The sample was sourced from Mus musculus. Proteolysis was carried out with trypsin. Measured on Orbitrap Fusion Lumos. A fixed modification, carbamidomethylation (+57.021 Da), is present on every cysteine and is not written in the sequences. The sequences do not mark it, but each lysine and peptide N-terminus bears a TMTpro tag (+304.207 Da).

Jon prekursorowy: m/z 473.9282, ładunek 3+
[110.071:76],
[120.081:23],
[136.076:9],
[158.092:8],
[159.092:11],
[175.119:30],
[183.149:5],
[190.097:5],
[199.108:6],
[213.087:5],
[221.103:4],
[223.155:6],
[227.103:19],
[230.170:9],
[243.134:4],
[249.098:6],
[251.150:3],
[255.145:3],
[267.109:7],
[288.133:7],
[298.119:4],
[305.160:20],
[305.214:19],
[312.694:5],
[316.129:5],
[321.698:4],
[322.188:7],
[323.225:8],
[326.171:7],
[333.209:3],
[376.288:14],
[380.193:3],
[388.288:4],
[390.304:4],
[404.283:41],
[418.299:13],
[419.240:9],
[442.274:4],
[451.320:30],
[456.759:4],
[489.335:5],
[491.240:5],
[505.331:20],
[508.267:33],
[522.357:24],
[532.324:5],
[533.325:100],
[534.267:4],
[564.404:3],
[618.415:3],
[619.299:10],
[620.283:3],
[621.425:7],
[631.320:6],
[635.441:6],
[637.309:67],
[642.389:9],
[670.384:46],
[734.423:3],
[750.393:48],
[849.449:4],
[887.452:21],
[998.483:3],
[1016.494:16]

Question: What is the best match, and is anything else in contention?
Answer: VEHIEWFR (99%)

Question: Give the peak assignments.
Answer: 110.07 [imm(H)]; 120.08 [imm(F)]; 158.09 [y1-NH3]; 159.09 [imm(W)]; 175.12 [y1]; 223.16 [internal HI-CO]; 243.13 [internal IE]; 249.10 [internal EH-H2O]; 251.15 [internal HI]; 267.11 [internal EH]; 288.13 [internal EW-CO]; 298.12 [internal EW-H2O]; 305.16 [y2-NH3]; 305.21 [cleaved tag]; 316.13 [internal EW]; 322.19 [y2]; 376.29 [a1]; 380.19 [internal EHI]; 404.28 [b1]; 456.76 [b5++]; 491.24 [y3-NH3]; 505.33 [a2]; 508.27 [y3]; 533.33 [b2]; 619.30 [y4-H2O]; 620.28 [y4-NH3]; 637.31 [y4]; 642.39 [a3]; 670.38 [b3]; 750.39 [y5]; 887.45 [y6]; 998.48 [y7-H2O]; 1016.49 [y7]

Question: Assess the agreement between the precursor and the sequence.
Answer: The calculated m/z comes out at 473.9283, for an error of -0.2 ppm.

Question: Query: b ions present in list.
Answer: b1, b2, b3 and b5.

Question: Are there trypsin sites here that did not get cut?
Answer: The peptide contains none.